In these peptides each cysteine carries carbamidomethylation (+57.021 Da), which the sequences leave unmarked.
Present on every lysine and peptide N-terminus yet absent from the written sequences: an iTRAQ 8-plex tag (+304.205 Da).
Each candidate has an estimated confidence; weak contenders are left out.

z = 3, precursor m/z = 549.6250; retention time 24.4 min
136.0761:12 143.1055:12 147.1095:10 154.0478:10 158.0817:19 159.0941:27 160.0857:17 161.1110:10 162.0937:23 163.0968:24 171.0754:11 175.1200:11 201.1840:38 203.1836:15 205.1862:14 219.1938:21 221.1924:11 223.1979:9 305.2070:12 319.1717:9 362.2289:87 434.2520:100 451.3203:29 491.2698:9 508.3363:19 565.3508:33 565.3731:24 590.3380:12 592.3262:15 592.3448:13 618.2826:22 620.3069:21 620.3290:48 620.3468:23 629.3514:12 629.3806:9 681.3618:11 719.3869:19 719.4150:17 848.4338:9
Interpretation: EWVESM[Oxidation]GGK
Match confidence: 0.99
Other candidates: nothing close
Calculated monoisotopic mass: 1645.8595 Da | Error: -3.8 ppm | Intensity explained: 35% | Bonds covered: 7 of 8 | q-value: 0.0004 | Taxon: Felis catus | Precursor neutral mass: 1645.853 Da | Order not fixed by the main ion series: S5-M6
Peak labels: 159.0941 (imm W), 434.2520 (b1), 451.3203 (y1), 508.3363 (y2), 565.3508 (y3), 592.3448 (a2), 620.3290 (b2), 719.4150 (b3), 848.4338 (b4)

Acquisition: Biological source: Felis catus. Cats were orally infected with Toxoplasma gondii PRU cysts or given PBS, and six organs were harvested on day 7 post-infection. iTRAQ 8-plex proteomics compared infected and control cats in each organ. Experimental condition: time: 7 days post-infection. Protease for the digest: trypsin. Tandem mass spectra were obtained on TripleTOF 5600.